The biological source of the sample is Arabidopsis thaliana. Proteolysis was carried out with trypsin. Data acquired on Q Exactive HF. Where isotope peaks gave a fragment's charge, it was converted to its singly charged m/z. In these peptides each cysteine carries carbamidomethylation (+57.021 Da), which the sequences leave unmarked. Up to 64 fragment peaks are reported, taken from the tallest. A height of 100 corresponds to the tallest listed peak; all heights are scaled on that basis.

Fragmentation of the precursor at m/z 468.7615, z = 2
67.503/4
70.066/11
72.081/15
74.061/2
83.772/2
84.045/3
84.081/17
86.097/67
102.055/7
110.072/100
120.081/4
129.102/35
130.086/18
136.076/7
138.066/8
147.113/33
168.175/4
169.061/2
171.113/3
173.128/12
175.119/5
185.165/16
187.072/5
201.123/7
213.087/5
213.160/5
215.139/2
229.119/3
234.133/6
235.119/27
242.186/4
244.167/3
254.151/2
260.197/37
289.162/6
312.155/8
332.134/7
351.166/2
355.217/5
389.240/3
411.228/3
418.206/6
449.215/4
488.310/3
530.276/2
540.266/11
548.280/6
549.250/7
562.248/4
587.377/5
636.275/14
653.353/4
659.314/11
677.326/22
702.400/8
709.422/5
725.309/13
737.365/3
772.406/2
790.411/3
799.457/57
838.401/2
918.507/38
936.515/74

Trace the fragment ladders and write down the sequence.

Precursor: m/z 468.7615; charge: 2+; neutral mass: 935.508 Da.

y series, read from the C-terminus, starting from water plus a proton (19.018):
y1 147.113: +128.095 = K
y2 260.197: +113.084 = L/I
y3 389.240: +129.043 = E
y4 488.310: +99.070 = V
y5 587.377: +99.067 = V
y6 702.400: +115.023 = D
y7 799.457: +97.057 = P
Beyond the last y ion, up to the whole peptide (MH+): 137.06 = H

Take a proton (1.007) as the start and read the b series from the N-terminus:
b2 235.119: +234.112 = perhaps A + Y, or F + S, or H + P (order unknown)
b4 449.215: +214.096 = perhaps D + V (order unknown)
b5 548.280: +99.065 = V
b6 677.326: +129.046 = E
b7 790.411: +113.085 = L/I
Final b -> MH+ less water: 128.09 = K

The matched sequence, HPDVVEIK, has a theoretical mass of 935.508 Da. Caveat: nothing in these steps tells L from I.

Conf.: secure
Marked peaks: immonium P 70.066, immonium V 72.081, immonium E-18 84.045, immonium K-17 84.081, immonium L/I 86.097, immonium E 102.055, immonium H 110.072, y1-18 129.102, y1-17 130.086, y1 147.113, internal-VE-28 201.123, internal-PD 213.087, internal-VE 229.119, b2 235.119, y2-18 242.186, y2 260.197, internal-PDV 312.155, b3-18 332.134, y3 389.240, internal-PDVV 411.228, b4 449.215, y4 488.310, b5-18 530.276, internal-PDVVE 540.266, b5 548.280, y5 587.377, internal-PDVVEI 653.353, b6-18 659.314, b6 677.326, y6 702.400, b7-18 772.406, b7 790.411, y7 799.457, parent 936.515